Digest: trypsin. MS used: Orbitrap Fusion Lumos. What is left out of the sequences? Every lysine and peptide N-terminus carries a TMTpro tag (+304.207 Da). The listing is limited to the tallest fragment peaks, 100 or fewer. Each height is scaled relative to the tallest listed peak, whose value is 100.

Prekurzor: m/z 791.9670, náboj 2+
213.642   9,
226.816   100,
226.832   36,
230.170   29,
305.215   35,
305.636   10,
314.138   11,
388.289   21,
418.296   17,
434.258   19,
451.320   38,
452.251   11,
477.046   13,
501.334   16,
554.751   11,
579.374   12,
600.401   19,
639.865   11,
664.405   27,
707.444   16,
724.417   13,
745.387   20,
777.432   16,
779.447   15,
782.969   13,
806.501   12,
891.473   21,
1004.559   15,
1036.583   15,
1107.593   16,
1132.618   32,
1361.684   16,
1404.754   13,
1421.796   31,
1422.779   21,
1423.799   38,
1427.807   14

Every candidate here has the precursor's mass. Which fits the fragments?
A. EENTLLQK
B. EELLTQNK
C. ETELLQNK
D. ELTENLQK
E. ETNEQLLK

D fits best. Counting the matched b and y ions gives 6 for A, 3 for B, 5 for C, 9 for D and 3 for E.

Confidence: high, 99%
Marked peaks: tag ion at 305.215, b(1)+ at 434.258, y(1)+ at 451.320, y(2)+ at 579.374, b(4)+ at 777.432, precursor-H2O++ at 782.969, y(4)+ at 806.501, b(5)+ at 891.473, b(6)+ at 1004.559, y(6)+ at 1036.583, b(7)+ at 1132.618